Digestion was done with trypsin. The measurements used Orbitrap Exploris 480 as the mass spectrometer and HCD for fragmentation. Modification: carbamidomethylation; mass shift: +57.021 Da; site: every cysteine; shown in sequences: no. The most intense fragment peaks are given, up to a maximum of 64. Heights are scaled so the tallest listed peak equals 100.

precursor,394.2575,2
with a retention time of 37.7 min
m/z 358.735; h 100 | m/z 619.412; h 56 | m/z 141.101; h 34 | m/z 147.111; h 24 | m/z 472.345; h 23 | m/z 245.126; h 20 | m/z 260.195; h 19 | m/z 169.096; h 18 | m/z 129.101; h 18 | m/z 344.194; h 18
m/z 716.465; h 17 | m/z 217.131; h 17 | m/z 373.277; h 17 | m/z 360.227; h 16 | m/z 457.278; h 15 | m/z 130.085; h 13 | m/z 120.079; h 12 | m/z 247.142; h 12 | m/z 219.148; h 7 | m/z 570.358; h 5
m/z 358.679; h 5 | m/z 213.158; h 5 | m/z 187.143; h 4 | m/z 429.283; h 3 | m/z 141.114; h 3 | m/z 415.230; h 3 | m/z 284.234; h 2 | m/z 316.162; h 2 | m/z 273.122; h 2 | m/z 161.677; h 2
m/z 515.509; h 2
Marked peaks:
147.111: y1+ +K
260.195: y2+ +L
373.277: y3+ +L
472.345: y4+ +V
619.412: y5+ +F
716.465: y6+ +P
358.735: y6++
169.096: b2+ +AP
316.162: b3+ +F
415.230: b4+ +V
129.101: y1-H2O+
130.085: y1-NH3+
141.101: a2+
213.158: int VL
217.131: int PF-CO
219.148: int FV-CO
245.126: int PF
247.142: int FV
344.194: int PFV
360.227: int FVL
457.278: int PFVL
570.358: int PFVLL
120.079: immonium F
Proposed peptide: APFVLLK
Estimated probability: 95%
Other candidates: none
PTMs: none
Theoretical neutral mass: 786.5004 Da
Precursor error: +0.1 ppm
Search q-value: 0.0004
Neutral mass: 786.500 Da
Residues whose order the peaks leave open: none